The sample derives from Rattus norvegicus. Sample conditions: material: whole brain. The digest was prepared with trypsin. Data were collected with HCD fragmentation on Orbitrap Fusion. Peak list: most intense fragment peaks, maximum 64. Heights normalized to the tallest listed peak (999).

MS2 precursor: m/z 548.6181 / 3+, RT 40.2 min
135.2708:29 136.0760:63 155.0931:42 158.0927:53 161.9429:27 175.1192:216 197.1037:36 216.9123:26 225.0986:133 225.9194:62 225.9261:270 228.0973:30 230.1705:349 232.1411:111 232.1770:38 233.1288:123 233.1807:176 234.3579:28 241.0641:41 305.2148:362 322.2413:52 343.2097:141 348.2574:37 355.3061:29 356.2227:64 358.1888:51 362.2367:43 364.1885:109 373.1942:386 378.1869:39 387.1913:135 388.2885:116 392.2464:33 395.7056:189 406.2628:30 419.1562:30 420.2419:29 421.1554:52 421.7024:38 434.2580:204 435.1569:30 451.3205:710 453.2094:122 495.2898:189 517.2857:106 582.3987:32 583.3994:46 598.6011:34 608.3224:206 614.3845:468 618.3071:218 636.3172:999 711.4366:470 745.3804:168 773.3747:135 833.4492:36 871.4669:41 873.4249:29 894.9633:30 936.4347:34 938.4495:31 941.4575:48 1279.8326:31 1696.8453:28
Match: (+304.21)-EDSHC(+57.02)PYK(+304.21) 0.99
Modified residues: a TMTpro tag on the N-terminus, carbamidomethylation on C5 and a TMTpro tag on K8; Calculated monoisotopic mass: 1642.8270 Da; Mass error: +3.3 ppm; Share of listed intensity explained: 55%; Bond coverage: 6 of 7; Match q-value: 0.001; Protein: EGF domain-specific O-linked N-acetylglucosamine transferase (Eogt, Q5NDL0); Taxon: Rattus norvegicus; Neutral mass: 1642.832 Da; Residues whose order the peaks leave open: D2-S3
Fragment annotation: 451.3205: y1, 614.3845: y2, 711.4366: y3, 356.2227: y3^2+, 871.4669: y4, 434.2580: b1, 636.3172: b3, 773.3747: b4, 387.1913: b4^2+, 618.3071: b3-H2O, 378.1869: b4-H2O^2+, 406.2628: a1, 608.3224: a3, 745.3804: a4, 197.1037: internal SH-CO, 225.0986: internal SH, 421.1554: internal C(+57.02)PY, 136.0760: Imm-Y, 305.2148: intact tag